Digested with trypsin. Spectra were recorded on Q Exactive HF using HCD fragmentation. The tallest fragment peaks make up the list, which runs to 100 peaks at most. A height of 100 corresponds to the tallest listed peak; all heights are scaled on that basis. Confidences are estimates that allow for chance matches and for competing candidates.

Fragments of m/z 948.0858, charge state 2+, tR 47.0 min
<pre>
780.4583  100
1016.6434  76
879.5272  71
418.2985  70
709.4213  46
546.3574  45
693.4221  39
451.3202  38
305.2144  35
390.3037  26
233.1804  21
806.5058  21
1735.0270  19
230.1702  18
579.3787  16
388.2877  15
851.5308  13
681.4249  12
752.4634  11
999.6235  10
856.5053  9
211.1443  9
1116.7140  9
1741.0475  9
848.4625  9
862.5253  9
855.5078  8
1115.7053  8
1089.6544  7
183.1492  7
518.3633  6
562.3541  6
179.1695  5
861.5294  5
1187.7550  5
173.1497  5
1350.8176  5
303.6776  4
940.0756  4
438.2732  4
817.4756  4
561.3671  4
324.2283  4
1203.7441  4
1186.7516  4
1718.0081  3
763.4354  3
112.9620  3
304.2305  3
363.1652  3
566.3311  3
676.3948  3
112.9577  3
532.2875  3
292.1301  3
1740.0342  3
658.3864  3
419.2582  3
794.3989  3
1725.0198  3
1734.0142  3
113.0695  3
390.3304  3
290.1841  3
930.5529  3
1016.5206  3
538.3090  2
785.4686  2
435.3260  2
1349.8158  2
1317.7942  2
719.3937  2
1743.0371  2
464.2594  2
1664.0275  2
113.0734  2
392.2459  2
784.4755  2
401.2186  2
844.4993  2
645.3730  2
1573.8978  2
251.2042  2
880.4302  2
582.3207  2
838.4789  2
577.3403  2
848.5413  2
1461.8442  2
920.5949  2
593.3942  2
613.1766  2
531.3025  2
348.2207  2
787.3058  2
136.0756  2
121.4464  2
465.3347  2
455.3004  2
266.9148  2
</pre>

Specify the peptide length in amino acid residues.
It has 11 residues.

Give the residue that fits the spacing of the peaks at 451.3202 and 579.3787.
Observed 128.0585, residue mass 128.0586, matched to glutamine (Q).

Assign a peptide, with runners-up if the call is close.
[TMTpro]-LQYAVPIINQK[TMTpro], probability 99%

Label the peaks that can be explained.
780.4583: b4
1016.6434: y6
879.5272: b5
418.2985: b1
709.4213: b3
546.3574: b2
693.4221: y3
451.3202: y1
305.2144: whole tag
390.3037: a1
806.5058: y4
579.3787: y2
851.5308: a5
681.4249: a3
752.4634: a4
999.6235: y6-NH3
211.1443: int(PI)
1116.7140: y7 13C
1115.7053: y7
1089.6544: b7
183.1492: int(PI-CO)
518.3633: a2
562.3541: y2-NH3
438.2732: int(PIIN)
561.3671: y2-H2O
324.2283: int(PII)
1186.7516: y8
763.4354: b4-NH3
363.1652: int(QYA)
566.3311: int(PIINQ)
676.3948: y3-NH3
292.1301: int(QY)
1349.8158: y9
136.0756: imm Y